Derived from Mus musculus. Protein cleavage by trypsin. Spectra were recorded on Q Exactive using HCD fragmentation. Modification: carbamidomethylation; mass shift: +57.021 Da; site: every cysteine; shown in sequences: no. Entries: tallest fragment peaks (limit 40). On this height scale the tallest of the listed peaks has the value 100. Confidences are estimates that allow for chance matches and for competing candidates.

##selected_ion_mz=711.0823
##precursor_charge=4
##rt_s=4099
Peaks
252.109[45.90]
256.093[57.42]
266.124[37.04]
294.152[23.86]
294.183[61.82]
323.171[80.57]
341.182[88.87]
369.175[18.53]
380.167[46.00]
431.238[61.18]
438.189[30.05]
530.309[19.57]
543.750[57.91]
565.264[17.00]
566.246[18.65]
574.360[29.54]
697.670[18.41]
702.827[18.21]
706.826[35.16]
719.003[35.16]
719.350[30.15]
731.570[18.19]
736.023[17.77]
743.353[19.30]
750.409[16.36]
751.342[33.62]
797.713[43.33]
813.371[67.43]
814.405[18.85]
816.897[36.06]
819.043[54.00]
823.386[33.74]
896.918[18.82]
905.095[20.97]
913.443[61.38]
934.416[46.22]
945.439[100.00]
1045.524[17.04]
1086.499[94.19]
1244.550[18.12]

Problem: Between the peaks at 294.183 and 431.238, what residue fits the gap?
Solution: Gap 137.055: histidine (H), residue mass 137.059.

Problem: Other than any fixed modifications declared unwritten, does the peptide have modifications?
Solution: Yes. On the peptide: oxidation on M17.

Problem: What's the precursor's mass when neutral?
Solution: The m/z less the proton mass (1.00728), all multiplied by 4, is 2840.300 Da.

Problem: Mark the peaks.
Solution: y2 = 294.183, y3 = 431.238, y4 = 530.309, y6 = 814.405, y8^2 = 565.264, y9 = 1244.550, y12^2 = 816.897, y13^2 = 896.918, y14^2 = 945.439, y16^3 = 719.003, y18^3 = 819.043, y14-64^2 = 913.443, b3-18 = 256.093, b4-18 = 369.175, b8-18 = 934.416, prec-17^4 = 706.826, int. NHQ = 380.167, int. WNH = 438.189, int. WNHQ = 566.246

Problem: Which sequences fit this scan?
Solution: EGSIWNHQPCFLKDWEM(ox)HVHFK
Reliability: secure

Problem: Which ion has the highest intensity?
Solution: m/z 945.439 = y14^2; the last 14 residues (PCFLKDWEMHVHFK), charge 2+.

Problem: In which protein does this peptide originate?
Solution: Vesicular integral-membrane protein VIP36 (Lman2, Q9DBH5), residues 100 to 121.

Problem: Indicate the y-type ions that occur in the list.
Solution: y2, y3, y4, y6, y8, y9, y12, y13, y14, y16 and y18.